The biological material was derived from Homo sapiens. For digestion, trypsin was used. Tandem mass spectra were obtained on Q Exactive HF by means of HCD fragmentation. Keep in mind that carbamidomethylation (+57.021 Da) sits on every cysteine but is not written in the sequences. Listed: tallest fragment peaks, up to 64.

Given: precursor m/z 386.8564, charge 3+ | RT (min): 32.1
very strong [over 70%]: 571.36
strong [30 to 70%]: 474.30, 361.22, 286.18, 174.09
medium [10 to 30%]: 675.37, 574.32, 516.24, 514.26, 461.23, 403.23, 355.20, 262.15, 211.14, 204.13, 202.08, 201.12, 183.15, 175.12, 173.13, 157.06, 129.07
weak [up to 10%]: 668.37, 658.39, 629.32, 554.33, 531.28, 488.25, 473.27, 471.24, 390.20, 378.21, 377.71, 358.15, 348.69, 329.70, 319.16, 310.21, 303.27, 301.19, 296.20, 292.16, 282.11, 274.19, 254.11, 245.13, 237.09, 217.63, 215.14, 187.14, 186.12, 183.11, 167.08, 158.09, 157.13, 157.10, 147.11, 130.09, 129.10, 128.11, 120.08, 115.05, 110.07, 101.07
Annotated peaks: 120.08 is immonium F, 158.09 is y1-NH3, 174.09 is a2, 175.12 is y1, 202.08 is b2, 245.13 is y2-NH3, 262.15 is y2, 488.25 is a6, 516.24 is b6
Best hit: NSSGLGFSFSR - 90%
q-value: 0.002 | Neutral mass: 1157.547 Da | Order not shown by the fragments: N1-S2, S3-G6, F7-F9
Likely interfering peptide: NSPLVSR (2+, m/z 386.72): 361.22 is y3, 474.30 is y4, 571.36 is y5, 658.39 is y6